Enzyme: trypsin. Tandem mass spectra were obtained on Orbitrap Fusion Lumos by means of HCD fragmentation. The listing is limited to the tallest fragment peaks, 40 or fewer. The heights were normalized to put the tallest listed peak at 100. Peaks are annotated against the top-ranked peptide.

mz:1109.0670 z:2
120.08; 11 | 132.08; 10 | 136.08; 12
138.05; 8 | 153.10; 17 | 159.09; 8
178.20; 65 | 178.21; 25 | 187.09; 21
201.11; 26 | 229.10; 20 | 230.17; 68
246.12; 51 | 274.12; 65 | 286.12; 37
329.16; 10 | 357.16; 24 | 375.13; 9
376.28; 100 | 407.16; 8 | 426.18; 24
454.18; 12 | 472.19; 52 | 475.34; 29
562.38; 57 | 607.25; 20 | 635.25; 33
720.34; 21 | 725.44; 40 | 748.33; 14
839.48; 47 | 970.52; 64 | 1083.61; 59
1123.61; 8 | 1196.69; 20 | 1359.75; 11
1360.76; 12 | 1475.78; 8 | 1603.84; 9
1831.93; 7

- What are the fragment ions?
  * 376.28 = y1 +K(+229.16)
* 475.34 = y2 +V
* 562.38 = y3 +S
* 725.44 = y4 +Y
* 839.48 = y5 +N
* 970.52 = y6 +M
* 1083.61 = y7 +I
* 1196.69 = y8 +I
* 1359.75 = y9 +Y
* 274.12 = b2 +SW
* 246.12 = a2
* 201.11 = PM-CO internal
* 229.10 = PM internal
* 286.12 = PMG internal
* 357.16 = PMGA internal
* 375.13 = MGAD internal
* 407.16 = GADY internal
* 472.19 = PMGAD internal
* 635.25 = PMGADY internal
* 136.08 = immonium Y
* 159.09 = immonium W
* 230.17 = intact tag
* 1360.76 = y9 M+1

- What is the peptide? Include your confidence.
  1) SWLPMGADYIIMNYSVK(+229.16) (almost certain, 99%)

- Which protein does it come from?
  START domain-containing protein 10 (Stard10, Q9JMD3), residues 135 to 151.

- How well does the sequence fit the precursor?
  The calculated m/z is 1109.0679, so the error is -0.8 ppm.

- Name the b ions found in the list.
  b2.

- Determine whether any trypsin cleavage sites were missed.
  It has none.